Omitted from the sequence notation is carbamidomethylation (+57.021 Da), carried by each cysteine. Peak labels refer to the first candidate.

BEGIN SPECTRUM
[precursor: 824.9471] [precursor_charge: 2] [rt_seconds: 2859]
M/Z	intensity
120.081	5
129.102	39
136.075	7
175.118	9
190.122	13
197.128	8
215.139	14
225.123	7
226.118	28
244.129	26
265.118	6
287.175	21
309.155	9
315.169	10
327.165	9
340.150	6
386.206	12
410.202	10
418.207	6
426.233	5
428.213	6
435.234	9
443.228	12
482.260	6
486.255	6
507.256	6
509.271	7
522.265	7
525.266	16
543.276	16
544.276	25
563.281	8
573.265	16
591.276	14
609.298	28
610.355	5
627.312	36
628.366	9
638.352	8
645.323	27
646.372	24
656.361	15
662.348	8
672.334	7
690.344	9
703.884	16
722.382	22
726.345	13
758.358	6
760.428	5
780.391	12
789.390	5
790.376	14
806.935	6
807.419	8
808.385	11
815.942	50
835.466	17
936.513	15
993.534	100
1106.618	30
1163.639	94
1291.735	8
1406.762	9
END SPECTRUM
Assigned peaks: y1 +R 175.118 | y3 +PY 435.234 | y4 +S 522.265 | y5 +S 609.298 | y6 +I 722.382 | y7 +I 835.466 | y8 +T 936.513 | y9 +G 993.534 | y10 +I 1106.618 | y11 +G 1163.639 | y12 +K 1291.735 | y12^2+ 646.372 | y13 +D 1406.762 | y13^2+ 703.884 | y14^2+ +L 760.428 | b4 486.255 | b5 +G 543.276 | b6 +I 656.361 | y3-NH3 418.207 | b2-H2O 225.123 | b3-H2O 340.150 | b5-H2O 525.266 | b6-H2O 638.352 | a2 215.139 | a6 628.366 | precursor-H2O^2+ 815.942 | int(DK) 244.129 | immonium Y 136.075
Peptide: ELDKGIGTIISSPYR
How sure: firm, 99%
Alternatives: none
Mods: none | Mass error: -2.1 ppm | Explained intensity: 57% | Residues whose order the peaks leave open: P13-Y14

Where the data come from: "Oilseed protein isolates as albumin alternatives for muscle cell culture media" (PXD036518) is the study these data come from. The study tests bulk oilseed protein isolates from rapeseed, cottonseed and soybean as cheap replacements for recombinant albumin in serum-free media for bovine muscle stem cells. The isolates were characterized by shotgun proteomics to relate their protein composition to their function in culture. Recorded for this sample: organism: Glycine max; material: soybean protein isolate; extract: alkaline extraction, acid precipitation, soluble at pH 7.2, ultrafiltration 3 kDa. enzyme=trypsin. Instrument: Orbitrap Exploris 480; fragmentation: HCD.